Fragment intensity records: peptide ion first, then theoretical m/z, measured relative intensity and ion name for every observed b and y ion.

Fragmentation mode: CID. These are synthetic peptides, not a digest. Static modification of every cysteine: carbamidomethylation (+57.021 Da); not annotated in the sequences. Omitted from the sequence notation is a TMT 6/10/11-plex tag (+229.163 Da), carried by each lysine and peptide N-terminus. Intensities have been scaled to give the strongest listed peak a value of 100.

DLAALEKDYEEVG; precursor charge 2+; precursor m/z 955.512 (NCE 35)
(345.20 11) "b1",
(458.28 6) "b2",
(529.32 12) "b3",
(534.77 1) "y7^2+",
(596.26 1) "y5",
(599.30 2) "y8^2+",
(600.36 17) "b4",
(657.89 53) "b8^2+",
(711.28 2) "y6",
(713.44 10) "b5",
(726.87 1) "y11^2+",
(739.42 11) "b9^2+",
(803.94 38) "b10^2+",
(842.48 22) "b6",
(868.46 100) "b11^2+",
(918.00 78) "b12^2+",
(1068.54 12) "y7",
(1197.58 11) "y8",
(1199.74 4) "b7",
(1310.67 14) "y9",
(1314.77 2) "b8",
(1381.70 13) "y10",
(1452.74 6) "y11",
(1565.83 12) "y12",
(1606.87 1) "b10"

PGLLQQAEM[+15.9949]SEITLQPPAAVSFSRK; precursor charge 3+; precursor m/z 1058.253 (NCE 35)
(376.28 10) "y1",
(384.24 2) "b2",
(497.33 10) "b3",
(596.36 5) "y9^2+",
(610.41 20) "b4",
(619.41 5) "y3",
(644.88 66) "y10^2+",
(708.91 7) "y11^2+",
(738.47 17) "b5",
(765.45 7) "y12^2+",
(766.48 5) "y4",
(815.98 7) "y13^2+",
(853.51 7) "y5",
(866.53 22) "b6",
(872.52 12) "y14^2+",
(937.04 5) "y15^2+",
(937.57 22) "b7",
(952.58 7) "y6",
(980.56 10) "y16^2+",
(1023.61 12) "y7",
(1066.61 20) "b8",
(1094.65 5) "y8",
(1118.60 2) "y18^2+",
(1191.70 15) "y9",
(1213.64 7) "b9",
(1218.14 2) "y20^2+",
(1282.17 2) "y21^2+",
(1288.76 100) "y10",
(1300.68 5) "b10",
(1338.72 2) "y22^2+",
(1399.24 2) "b24^2+",
(1416.82 12) "y11",
(1429.72 7) "b11",
(1529.90 5) "y12",
(1542.80 5) "b12",
(1630.95 5) "y13",
(1884.99 7) "b15",
(1960.11 2) "y16"

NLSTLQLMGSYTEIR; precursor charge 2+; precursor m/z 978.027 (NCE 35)
(288.20 14) "y2",
(344.21 37) "b1",
(413.21 1) "y7^2+",
(417.25 2) "y3",
(457.30 18) "b2",
(478.73 3) "y8^2+",
(518.29 2) "y4",
(544.33 22) "b3",
(599.30 4) "y10^2+",
(645.38 27) "b4",
(655.84 26) "y11^2+",
(681.36 7) "y5",
(706.37 12) "y12^2+",
(749.88 6) "y13^2+",
(758.46 24) "b5",
(768.39 7) "y6",
(806.42 11) "y14^2+",
(825.41 43) "y7",
(886.52 46) "b6",
(956.45 100) "y8",
(999.60 30) "b7",
(1069.53 22) "y9",
(1130.64 31) "b8",
(1187.67 15) "b9",
(1197.59 37) "y10",
(1274.70 5) "b10",
(1310.68 13) "y11",
(1411.72 11) "y12",
(1437.76 6) "b11",
(1498.76 18) "y13",
(1611.84 16) "y14",
(1667.85 13) "b13",
(1780.94 6) "b14"

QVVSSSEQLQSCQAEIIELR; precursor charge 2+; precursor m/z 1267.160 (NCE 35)
(358.23 9) "b1",
(417.25 7) "y3",
(457.30 43) "b2",
(530.33 13) "y4",
(556.37 53) "b3",
(609.81 1) "y10^2+",
(643.40 59) "b4",
(730.43 20) "b5",
(772.46 17) "y6",
(794.41 4) "y13^2+",
(817.46 25) "b6",
(843.49 21) "y7",
(858.93 1) "y14^2+",
(902.45 3) "y15^2+",
(946.50 47) "b7",
(971.55 17) "y8",
(989.48 4) "y17^2+",
(1039.02 10) "y18^2+",
(1074.56 84) "b8",
(1088.55 3) "y19^2+",
(1131.58 33) "y9",
(1187.65 62) "b9",
(1218.61 100) "y10",
(1315.71 59) "b10",
(1346.67 52) "y11",
(1402.74 16) "b11",
(1459.76 47) "y12",
(1562.77 9) "b12",
(1587.82 38) "y13",
(1690.83 14) "b13",
(1716.86 21) "y14",
(1761.86 10) "b14",
(1803.89 27) "y15",
(1890.91 50) "b15",
(1977.95 56) "y17"

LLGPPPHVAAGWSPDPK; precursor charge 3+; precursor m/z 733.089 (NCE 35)
(343.25 4) "b1",
(376.28 3) "y1",
(386.72 1) "y5^2+",
(456.34 4) "b2",
(471.29 55) "b7^2+",
(473.33 90) "y2",
(513.36 11) "b3",
(520.83 48) "b8^2+",
(556.34 34) "b9^2+",
(588.36 3) "y3",
(591.86 34) "b10^2+",
(610.41 4) "b4",
(620.37 73) "b11^2+",
(685.41 65) "y4",
(707.47 1) "b5",
(713.41 35) "b12^2+",
(756.93 100) "b13^2+",
(772.44 37) "y5",
(805.46 2) "b14^2+",
(842.95 2) "y14^2+",
(862.97 48) "b15^2+",
(871.46 3) "y15^2+",
(911.50 1) "b16^2+",
(928.01 1) "y16^2+",
(941.58 7) "b7",
(958.52 14) "y6",
(1015.54 22) "y7",
(1040.65 4) "b8",
(1086.58 9) "y8",
(1111.68 1) "b9",
(1157.62 9) "y9",
(1256.68 2) "y10"

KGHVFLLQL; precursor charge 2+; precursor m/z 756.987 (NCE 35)
(440.79 11) "b4^2+",
(514.33 30) "b5^2+",
(570.87 62) "b6^2+",
(587.43 2) "b1",
(627.41 41) "b7^2+",
(644.45 2) "b2",
(691.44 100) "b8^2+",
(781.51 3) "b3",
(880.58 5) "b4",
(1027.65 3) "b5",
(1140.73 4) "b6",
(1253.81 4) "b7"

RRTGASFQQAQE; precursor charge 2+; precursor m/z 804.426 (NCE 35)
(276.12 1) "y2",
(386.27 7) "b1",
(475.21 3) "y4",
(503.29 3) "b7^2+",
(542.37 4) "b2",
(567.32 15) "b8^2+",
(603.27 5) "y5",
(611.79 1) "y11^2+",
(631.35 13) "b9^2+",
(643.42 3) "b3",
(666.87 35) "b10^2+",
(700.44 7) "b4",
(730.90 100) "b11^2+",
(750.34 5) "y6",
(771.48 9) "b5",
(965.43 1) "y9",
(1005.58 3) "b7",
(1066.48 3) "y10",
(1222.58 9) "y11",
(1261.70 2) "b9"

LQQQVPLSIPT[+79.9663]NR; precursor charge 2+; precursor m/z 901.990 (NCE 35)
(289.16 15) "y2",
(343.25 9) "b1",
(384.18 2) "y6^2+",
(440.72 2) "y7^2+",
(470.18 17) "y3",
(471.31 10) "b2",
(489.24 7) "y8^2+",
(538.78 1) "y9^2+",
(567.23 25) "y4",
(599.37 9) "b3",
(680.31 5) "y5",
(727.43 19) "b4",
(730.87 5) "y12^2+",
(767.34 12) "y6",
(826.50 82) "b5",
(880.43 23) "y7",
(923.55 2) "b6",
(977.48 28) "y8",
(1036.64 21) "b7",
(1076.55 4) "y9",
(1123.67 18) "b8",
(1236.75 100) "b9",
(1333.80 2) "b10",
(1460.73 1) "y12",
(1514.82 1) "b11",
(1628.86 3) "b12"

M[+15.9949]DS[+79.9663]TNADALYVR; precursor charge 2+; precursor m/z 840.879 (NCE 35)
(377.21 2) "b1",
(437.25 2) "y3",
(492.23 4) "b2",
(550.33 2) "y4",
(595.27 1) "y10^2+",
(621.37 25) "y5",
(652.78 1) "y11^2+",
(736.40 4) "y6",
(760.28 100) "b4",
(807.44 2) "y7",
(921.48 2) "y8",
(945.36 2) "b6",
(1022.53 9) "y9",
(1060.39 10) "b7",
(1131.42 1) "b8",
(1189.52 7) "y10",
(1244.51 2) "b9",
(1304.55 1) "y11",
(1506.64 2) "b11"